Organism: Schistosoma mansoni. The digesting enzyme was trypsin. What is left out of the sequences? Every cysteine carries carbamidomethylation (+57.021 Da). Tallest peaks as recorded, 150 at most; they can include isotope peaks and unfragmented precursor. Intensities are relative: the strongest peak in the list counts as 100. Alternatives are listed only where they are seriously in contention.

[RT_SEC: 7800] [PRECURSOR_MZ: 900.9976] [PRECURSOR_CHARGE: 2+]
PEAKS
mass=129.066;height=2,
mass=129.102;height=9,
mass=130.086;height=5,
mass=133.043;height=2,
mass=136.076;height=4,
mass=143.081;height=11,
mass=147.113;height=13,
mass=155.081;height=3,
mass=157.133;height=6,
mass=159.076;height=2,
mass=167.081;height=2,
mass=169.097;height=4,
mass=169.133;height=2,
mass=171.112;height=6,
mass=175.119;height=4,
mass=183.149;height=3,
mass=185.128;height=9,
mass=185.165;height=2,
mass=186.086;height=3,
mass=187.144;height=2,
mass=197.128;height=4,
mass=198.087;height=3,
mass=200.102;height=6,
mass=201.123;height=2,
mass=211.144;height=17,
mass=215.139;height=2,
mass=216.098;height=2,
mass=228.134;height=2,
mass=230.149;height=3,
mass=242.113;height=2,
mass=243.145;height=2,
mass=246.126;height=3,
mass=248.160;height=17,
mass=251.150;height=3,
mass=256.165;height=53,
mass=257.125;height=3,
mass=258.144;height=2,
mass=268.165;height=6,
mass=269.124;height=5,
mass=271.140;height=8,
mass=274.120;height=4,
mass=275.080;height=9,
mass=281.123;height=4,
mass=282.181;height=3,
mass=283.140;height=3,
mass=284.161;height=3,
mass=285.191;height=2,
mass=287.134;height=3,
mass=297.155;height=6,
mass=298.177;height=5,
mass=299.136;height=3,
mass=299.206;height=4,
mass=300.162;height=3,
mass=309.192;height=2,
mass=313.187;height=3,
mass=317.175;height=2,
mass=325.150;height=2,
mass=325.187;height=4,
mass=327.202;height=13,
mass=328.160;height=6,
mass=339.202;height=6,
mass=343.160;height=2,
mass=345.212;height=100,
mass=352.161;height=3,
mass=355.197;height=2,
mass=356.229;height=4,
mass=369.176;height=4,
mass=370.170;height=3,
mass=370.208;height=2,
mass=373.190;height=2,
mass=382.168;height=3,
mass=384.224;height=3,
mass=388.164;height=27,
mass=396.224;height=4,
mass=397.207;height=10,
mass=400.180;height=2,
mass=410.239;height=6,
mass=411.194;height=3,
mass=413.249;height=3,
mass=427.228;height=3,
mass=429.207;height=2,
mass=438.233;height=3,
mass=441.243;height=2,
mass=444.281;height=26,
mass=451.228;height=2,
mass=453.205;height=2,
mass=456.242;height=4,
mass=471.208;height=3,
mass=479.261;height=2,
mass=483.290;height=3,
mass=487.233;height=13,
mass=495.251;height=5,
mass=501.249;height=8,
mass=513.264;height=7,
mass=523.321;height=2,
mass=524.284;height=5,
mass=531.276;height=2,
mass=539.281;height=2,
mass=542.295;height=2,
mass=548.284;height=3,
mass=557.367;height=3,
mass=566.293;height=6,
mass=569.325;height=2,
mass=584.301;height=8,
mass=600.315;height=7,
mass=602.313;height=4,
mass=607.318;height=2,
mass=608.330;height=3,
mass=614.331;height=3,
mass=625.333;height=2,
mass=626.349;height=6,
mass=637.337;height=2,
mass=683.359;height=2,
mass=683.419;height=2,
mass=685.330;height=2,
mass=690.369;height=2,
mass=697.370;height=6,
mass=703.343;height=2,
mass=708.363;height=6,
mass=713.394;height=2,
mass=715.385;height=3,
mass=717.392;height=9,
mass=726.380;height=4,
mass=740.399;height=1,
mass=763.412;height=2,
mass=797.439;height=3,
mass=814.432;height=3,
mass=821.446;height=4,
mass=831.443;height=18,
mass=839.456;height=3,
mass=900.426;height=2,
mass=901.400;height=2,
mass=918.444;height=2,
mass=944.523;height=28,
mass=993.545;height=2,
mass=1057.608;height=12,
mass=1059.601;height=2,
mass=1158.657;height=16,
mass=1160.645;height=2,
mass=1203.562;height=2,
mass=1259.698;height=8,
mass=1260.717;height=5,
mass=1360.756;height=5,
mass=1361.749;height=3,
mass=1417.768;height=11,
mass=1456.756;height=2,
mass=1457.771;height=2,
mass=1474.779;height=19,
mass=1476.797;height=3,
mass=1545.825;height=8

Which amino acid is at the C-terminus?
Lysine (K).

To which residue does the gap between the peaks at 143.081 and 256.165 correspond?
The observed gap, 113.084, agrees with the residue mass of leucine or isoleucine (L/I), 113.084.

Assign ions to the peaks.
147.11 (y1) | 248.16 (y2) | 345.21 (y3) | 444.28 (y4) | 557.37 (y5) | 717.39 (y6) | 831.44 (y7) | 944.52 (y8) | 1057.61 (y9) | 1158.66 (y10) | 1259.70 (y11) | 1360.76 (y12) | 1417.77 (y13) | 1474.78 (y14) | 1545.83 (y15) | 143.08 (b2) | 256.17 (b3) | 327.20 (b4) | 384.22 (b5) | 441.24 (b6) | 542.30 (b7) | 129.10 (y1-H2O) | 130.09 (y1-NH3) | 230.15 (y2-H2O) | 1457.77 (y14-NH3) | 821.45 (y16-NH3++) | 309.19 (b4-H2O) | 524.28 (b7-H2O) | 625.33 (b8-H2O) | 726.38 (b9-H2O) | 839.46 (b10-H2O) | 299.21 (a4) | 356.23 (a5) | 413.25 (a6) | 129.07 (internal AG) | 157.13 (internal AL-CO) | 159.08 (internal GT) | 169.13 (internal VP-CO) | 185.13 (internal AL) | 186.09 (internal AGG) | 187.14 (internal TI-CO) | 197.13 (internal VP) | 198.09 (internal GGT-H2O) | 215.14 (internal TI) | 216.10 (internal GGT) | 228.13 (internal IN) | 246.13 (internal CI-CO) | 274.12 (internal CI) | 275.08 (internal NC) | 287.13 (internal AGGT) | 298.18 (internal VPT) | 313.19 (internal ALAG) | 373.19 (internal CIV) | 388.16 (internal INC) | 487.23 (internal NCIV) | 501.25 (internal IINC) | 133.04 (immonium C(cam)) | 1361.75 (y12 13C)

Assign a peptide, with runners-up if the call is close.
AALAGGTTTIINCIVPTK
ID confidence: 0.99
Lower-ranked matches: none close

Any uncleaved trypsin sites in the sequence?
Zero.